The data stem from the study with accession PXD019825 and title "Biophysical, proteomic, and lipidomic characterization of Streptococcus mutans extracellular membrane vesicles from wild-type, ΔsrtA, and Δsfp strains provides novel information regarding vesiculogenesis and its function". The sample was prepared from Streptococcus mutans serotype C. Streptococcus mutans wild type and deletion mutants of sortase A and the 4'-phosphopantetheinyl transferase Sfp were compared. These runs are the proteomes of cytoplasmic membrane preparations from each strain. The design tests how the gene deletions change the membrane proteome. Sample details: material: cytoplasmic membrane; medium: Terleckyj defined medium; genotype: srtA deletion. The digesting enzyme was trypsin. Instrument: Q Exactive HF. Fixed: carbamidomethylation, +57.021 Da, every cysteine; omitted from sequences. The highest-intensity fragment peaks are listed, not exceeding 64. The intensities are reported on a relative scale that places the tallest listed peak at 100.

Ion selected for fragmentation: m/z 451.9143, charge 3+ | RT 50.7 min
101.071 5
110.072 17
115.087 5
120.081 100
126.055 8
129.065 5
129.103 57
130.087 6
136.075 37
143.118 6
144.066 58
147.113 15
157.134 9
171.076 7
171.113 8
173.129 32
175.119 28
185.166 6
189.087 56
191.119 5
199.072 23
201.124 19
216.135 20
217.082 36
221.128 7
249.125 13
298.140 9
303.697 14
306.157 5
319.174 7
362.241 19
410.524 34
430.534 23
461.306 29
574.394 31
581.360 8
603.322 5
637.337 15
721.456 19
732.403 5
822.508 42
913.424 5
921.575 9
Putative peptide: DTDTVTFLVSKK 99%
Mass error: +1.7 ppm; Share of listed intensity explained: 61%; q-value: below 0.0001; From protein: 30S ribosomal protein S1 (rpsA, A0AAX1K3H4); Species: Streptococcus mutans; Precursor neutral mass: 1352.721 Da; Residues the ladder does not order: D1-T2, D3-T4, S10-K11
Labelled peaks: 120.081 imm F, 129.103 y1-18, 130.087 y1-17, 147.113 y1, 173.129 int TV-28, 189.087 a2, 199.072 b2-18, 201.124 int TV, 216.135 int SK, 217.082 b2, 221.128 int TF-28, 249.125 int TF, 362.241 y3, 461.306 y4, 574.394 y5, 721.456 y6, 822.508 y7, 921.575 y8